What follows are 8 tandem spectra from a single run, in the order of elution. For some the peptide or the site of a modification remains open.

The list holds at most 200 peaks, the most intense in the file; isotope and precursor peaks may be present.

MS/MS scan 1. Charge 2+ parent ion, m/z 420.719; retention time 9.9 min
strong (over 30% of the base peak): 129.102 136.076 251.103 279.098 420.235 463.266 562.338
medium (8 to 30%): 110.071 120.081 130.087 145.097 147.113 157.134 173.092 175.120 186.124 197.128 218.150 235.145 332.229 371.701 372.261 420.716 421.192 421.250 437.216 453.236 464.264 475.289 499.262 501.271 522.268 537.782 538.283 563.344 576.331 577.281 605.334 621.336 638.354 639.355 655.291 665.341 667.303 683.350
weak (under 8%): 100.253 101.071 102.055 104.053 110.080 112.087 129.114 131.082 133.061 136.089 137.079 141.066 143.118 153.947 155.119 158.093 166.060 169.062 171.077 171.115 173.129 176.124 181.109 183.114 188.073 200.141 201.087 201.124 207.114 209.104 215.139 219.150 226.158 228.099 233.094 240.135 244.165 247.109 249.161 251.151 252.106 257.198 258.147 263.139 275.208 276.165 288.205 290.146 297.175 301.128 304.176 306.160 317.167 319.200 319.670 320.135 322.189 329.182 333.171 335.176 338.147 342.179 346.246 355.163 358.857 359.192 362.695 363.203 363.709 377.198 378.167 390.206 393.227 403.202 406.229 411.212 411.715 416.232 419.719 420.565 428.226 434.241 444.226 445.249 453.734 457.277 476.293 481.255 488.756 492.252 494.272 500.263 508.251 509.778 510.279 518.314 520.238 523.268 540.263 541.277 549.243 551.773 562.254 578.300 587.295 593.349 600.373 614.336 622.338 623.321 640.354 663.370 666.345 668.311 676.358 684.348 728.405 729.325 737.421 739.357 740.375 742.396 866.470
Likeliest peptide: DYVMGKK
Conf.: 0.90
Modified residues: none | Monoisotopic mass: 839.4211 Da | Intensity explained: 38% | Bonds covered: 6 of 6 | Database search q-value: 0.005 | Protein match: Fructose-bisphosphate aldolase (Celly_0650, F0RB83) | Precursor neutral mass: 839.423 Da | Order taken from the database: none
Annotated peaks: 104.053: imm. M, 129.102: y1-H2O, 130.087: y1-NH3, 136.076: imm. Y, 137.079: imm. Y M+1, 147.113: y1, 251.103: a2, 252.106: a2 M+1, 257.198: y2-H2O, 275.208: y2, 279.098: b2, 317.167: int(MGK), 332.229: y3, 363.203: y6++, 378.167: b3, 411.715: precursor-H2O++, 416.232: int(VMGK), 420.716: precursor++, 463.266: y4, 562.338: y5, 563.344: y5 M+1
Probably co-isolated: AIHAEVYEKAK/3 at m/z 420.23, with 218.150: y2, 322.189: b3, 346.246: y3, 393.227: b4, 475.289: y4, 522.268: b5, 621.336: b6, 638.354: y5, 737.421: y6

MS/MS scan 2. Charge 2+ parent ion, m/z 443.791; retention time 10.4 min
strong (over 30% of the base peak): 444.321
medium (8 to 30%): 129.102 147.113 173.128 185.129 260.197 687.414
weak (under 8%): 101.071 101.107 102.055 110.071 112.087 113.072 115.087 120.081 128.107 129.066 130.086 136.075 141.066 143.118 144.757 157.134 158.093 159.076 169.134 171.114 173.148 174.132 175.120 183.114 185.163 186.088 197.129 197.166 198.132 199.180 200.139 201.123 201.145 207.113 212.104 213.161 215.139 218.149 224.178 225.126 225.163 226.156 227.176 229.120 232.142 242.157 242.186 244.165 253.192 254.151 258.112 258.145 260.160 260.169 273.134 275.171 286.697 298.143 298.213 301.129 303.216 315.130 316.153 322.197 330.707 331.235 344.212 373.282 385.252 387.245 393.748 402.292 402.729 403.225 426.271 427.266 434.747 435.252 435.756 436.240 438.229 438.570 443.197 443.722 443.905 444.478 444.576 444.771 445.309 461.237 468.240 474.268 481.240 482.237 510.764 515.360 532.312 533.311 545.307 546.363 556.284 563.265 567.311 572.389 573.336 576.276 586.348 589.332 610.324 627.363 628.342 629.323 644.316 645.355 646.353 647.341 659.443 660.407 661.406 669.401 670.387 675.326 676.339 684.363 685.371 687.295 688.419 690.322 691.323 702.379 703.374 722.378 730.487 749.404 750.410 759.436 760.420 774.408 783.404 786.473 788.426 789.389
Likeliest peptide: no reliable match
Precursor neutral mass: 885.567 Da

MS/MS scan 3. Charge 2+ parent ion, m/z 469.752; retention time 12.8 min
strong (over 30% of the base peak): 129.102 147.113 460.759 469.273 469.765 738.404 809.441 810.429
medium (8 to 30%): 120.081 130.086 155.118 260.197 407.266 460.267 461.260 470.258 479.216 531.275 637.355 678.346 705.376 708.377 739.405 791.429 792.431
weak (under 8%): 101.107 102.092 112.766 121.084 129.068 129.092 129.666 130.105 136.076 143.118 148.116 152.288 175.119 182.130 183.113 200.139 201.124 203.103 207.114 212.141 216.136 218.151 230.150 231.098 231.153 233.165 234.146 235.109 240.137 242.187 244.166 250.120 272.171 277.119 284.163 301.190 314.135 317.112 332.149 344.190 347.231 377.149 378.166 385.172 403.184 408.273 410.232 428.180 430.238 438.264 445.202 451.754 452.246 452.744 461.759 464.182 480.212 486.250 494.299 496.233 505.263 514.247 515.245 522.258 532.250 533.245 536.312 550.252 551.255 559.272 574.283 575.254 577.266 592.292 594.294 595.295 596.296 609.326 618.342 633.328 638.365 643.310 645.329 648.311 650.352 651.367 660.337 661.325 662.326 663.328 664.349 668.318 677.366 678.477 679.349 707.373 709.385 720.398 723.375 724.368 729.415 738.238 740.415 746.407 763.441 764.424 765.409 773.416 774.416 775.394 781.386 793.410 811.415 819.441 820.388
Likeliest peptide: KSNDFLSK
Conf.: 0.70
Precursor neutral mass: 937.489 Da
Annotated peaks: 101.107: a1, 120.081: imm. F, 121.084: imm. F M+1, 129.102: y1-H2O, 130.086: y1-NH3, 130.105: y1-H2O M+1, 147.113: y1, 148.116: y1 M+1, 216.136: b2, 234.146: y2, 347.231: y3, 428.180: b4-NH3, 445.202: b4, 494.299: y4, 575.254: b5-NH3, 592.292: y5-NH3, 609.326: y5, 723.375: y6
Probably co-isolated: KATTEFIK/2 at m/z 469.27, with 200.139: b2, 260.197: y2, 301.190: b3, 407.266: y3, 531.275: b5, 536.312: y4, 637.355: y5, 678.346: b6, 738.404: y6, 791.429: b7, 809.441: y7

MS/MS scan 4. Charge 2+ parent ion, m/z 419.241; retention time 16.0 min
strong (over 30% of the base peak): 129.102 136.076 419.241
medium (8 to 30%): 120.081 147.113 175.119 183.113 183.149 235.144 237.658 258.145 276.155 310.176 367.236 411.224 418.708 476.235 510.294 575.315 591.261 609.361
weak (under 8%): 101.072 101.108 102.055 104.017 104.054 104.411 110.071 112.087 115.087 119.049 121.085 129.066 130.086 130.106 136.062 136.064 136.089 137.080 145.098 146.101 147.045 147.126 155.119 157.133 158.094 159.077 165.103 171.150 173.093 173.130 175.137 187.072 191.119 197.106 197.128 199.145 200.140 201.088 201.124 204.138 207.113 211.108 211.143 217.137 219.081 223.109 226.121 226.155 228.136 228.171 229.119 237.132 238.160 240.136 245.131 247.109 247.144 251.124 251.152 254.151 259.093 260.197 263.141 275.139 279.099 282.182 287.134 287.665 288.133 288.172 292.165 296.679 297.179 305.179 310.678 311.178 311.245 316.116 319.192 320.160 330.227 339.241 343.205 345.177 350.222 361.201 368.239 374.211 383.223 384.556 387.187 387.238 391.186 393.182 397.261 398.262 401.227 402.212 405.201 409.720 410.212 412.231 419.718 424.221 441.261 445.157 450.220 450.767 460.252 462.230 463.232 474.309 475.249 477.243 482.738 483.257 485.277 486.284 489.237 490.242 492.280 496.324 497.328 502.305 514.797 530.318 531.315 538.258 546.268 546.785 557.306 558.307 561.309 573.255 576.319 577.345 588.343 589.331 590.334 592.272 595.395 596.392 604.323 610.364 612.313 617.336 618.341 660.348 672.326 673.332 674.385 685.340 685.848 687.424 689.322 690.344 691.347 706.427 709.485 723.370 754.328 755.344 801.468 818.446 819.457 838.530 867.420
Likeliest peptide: EVVVTYK
Conf.: 0.90
Modified residues: none | Monoisotopic mass: 836.4644 Da | Intensity explained: 38% | Bonds covered: 5 of 6 | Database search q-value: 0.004 | Protein match: alpha-L-fucosidase (Celly_0449, F0R9G2) | Precursor neutral mass: 836.467 Da | Order taken from the database: E1-V2
Annotated peaks: 101.108: imm. K, 102.055: a1, 129.102: y1-H2O, 130.086: y1-NH3, 130.106: y1-H2O M+1, 136.076: imm. Y, 137.080: imm. Y M+1, 147.113: y1, 201.124: a2, 211.108: b2-H2O, 229.119: b2, 292.165: y2-H2O, 310.176: y2, 311.178: y2 M+1, 411.224: y3, 412.231: y3 M+1, 419.241: precursor++, 492.280: y4-H2O, 510.294: y4, 609.361: y5, 610.364: y5 M+1

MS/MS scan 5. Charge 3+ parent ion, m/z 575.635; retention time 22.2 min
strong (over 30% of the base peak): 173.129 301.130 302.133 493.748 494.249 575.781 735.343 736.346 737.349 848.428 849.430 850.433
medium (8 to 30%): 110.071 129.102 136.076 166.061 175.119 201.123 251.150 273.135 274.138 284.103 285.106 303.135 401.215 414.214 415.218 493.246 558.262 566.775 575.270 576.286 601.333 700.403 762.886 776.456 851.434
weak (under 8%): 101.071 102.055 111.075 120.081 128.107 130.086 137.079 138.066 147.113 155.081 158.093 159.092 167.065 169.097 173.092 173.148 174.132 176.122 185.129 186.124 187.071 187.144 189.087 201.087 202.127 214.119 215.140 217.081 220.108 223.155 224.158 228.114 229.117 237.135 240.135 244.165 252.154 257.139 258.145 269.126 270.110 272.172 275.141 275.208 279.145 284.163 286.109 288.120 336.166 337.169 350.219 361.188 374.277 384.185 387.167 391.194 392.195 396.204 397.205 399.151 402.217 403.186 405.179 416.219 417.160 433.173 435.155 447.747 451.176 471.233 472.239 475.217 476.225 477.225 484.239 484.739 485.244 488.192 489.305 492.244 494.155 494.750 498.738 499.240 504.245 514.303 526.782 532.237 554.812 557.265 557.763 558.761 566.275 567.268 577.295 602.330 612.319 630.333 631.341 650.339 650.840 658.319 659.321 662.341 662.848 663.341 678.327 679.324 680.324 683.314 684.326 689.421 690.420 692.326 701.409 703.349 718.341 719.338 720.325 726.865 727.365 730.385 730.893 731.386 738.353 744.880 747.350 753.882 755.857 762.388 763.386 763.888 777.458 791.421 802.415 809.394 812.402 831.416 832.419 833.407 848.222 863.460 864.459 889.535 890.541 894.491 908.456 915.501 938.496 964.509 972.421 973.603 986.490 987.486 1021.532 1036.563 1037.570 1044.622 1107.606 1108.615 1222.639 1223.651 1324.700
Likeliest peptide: unknown
Precursor neutral mass: 1723.883 Da
Part of the spectrum fits: TVAETDAM[+15.9949]LSSLDVKK/3 at m/z 575.30, with 147.113: y1, 201.123: b2, 275.208: y2, 374.277: y3, 489.305: y4, 689.421: y6, 776.456: y7, 889.535: y8, 1107.606: y10, 1222.639: y11

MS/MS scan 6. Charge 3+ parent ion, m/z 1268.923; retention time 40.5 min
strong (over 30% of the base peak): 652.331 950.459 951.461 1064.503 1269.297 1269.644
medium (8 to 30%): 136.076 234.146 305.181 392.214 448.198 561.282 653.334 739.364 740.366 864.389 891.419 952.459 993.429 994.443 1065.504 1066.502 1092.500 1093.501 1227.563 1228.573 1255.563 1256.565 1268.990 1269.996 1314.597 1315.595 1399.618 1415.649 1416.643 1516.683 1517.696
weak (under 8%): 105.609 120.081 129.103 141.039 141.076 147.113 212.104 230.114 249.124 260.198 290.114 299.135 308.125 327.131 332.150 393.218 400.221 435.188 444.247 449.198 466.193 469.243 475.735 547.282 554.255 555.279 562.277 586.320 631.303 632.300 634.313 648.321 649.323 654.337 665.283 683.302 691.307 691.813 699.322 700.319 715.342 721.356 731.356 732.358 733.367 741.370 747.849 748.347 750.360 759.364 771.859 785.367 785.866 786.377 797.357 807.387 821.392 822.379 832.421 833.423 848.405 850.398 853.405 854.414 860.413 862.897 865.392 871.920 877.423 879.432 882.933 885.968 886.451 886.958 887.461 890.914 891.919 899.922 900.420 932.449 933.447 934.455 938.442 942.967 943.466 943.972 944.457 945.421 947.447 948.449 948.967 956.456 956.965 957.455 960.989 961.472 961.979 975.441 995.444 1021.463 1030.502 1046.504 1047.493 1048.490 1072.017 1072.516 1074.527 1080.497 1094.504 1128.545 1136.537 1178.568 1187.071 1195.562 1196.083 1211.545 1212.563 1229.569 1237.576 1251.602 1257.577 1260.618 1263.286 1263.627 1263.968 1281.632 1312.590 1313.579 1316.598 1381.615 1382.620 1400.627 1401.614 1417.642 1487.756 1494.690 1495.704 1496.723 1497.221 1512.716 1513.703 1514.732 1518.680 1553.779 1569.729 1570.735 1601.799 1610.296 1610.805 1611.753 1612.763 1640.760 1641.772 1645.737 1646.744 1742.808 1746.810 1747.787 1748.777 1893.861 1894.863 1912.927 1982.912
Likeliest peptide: unidentified
Precursor neutral mass: 3803.747 Da

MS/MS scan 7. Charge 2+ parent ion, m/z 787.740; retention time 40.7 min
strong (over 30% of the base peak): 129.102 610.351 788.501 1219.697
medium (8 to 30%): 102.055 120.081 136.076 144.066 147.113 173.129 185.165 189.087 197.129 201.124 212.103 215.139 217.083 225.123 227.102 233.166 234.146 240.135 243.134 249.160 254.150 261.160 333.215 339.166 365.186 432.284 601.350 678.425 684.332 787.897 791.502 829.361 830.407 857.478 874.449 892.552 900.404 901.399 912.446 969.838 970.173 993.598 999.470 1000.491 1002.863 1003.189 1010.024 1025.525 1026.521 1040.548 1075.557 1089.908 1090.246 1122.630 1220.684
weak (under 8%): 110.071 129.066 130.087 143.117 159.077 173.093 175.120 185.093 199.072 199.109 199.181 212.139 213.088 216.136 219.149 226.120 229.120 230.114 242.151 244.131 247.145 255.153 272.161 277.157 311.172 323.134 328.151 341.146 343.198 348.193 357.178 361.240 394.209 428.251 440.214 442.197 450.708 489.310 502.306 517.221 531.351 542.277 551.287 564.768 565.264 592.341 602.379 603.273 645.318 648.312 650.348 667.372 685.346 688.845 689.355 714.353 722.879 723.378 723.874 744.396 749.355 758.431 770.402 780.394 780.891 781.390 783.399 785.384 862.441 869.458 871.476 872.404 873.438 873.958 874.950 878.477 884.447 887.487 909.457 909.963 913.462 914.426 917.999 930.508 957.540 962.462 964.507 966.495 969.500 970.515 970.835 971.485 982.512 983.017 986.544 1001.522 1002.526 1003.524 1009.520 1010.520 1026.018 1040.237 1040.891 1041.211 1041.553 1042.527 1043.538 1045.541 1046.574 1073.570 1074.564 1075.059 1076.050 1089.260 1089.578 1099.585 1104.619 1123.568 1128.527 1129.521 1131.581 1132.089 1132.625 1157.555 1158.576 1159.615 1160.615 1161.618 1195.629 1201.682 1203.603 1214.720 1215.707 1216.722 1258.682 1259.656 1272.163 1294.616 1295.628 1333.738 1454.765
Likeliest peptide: unknown
Precursor neutral mass: 1573.465 Da
Part of the spectrum fits: ELNPETTLFVVVSK/2 at m/z 788.44, with 147.113: y1, 234.146: y2, 243.134: b2, 333.215: y3, 357.178: b3, 432.284: y4, 531.351: y5, 791.502: y7, 892.552: y8, 993.598: y9, 1219.697: y11, 1333.738: y12

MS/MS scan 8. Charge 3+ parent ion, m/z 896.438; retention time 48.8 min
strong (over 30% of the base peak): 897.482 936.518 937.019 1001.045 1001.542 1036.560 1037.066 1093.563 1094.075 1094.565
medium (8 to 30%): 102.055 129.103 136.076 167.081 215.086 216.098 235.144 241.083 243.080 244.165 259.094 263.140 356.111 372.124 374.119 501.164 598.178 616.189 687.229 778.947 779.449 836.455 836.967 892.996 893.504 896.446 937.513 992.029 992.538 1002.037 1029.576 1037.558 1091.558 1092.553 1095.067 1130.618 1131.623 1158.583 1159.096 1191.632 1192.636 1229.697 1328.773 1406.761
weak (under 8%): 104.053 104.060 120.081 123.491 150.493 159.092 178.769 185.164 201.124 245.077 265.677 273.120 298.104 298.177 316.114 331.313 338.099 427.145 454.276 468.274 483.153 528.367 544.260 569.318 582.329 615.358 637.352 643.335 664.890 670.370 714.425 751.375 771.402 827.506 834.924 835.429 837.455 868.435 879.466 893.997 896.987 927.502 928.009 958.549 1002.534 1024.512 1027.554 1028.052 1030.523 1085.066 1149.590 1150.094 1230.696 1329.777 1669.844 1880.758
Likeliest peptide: no peptide assigned
Precursor neutral mass: 2686.292 Da

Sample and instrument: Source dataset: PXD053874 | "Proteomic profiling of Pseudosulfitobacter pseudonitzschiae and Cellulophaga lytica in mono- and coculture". Organisms in this study: Cellulophaga lytica and Pseudosulfitobacter pseudonitzschiae. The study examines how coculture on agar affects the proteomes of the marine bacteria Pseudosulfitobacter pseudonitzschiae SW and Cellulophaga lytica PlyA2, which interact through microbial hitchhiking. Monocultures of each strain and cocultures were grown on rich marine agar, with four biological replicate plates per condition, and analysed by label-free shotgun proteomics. Proteolysis: trypsin. For these measurements the instrument was Orbitrap Exploris 480 and fragmentation was done by HCD.